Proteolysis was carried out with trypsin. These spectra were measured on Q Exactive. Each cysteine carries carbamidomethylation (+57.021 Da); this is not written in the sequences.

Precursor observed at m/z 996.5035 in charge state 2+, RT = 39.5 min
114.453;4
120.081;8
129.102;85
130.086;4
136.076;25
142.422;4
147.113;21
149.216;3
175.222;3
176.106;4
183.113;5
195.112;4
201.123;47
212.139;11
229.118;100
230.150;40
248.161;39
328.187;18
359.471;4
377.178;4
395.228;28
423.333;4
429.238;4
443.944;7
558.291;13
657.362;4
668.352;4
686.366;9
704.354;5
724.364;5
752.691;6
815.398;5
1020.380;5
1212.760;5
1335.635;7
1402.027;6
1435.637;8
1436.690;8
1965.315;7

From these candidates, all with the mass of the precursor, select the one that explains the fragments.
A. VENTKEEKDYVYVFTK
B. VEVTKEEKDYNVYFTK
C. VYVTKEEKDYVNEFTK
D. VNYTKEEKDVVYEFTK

B.

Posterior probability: 0.99
Ions assigned: y1 = 147.113, y2 = 248.161, y3 = 395.228, y4 = 558.291, y5 = 657.362, b2 = 229.118, b3 = 328.187, b4 = 429.238, b6 = 686.366, b11 = 1335.635, y1-H2O = 129.102, y1-NH3 = 130.086, y2-H2O = 230.150, a2 = 201.123, Imm-F = 120.081, Imm-Y = 136.076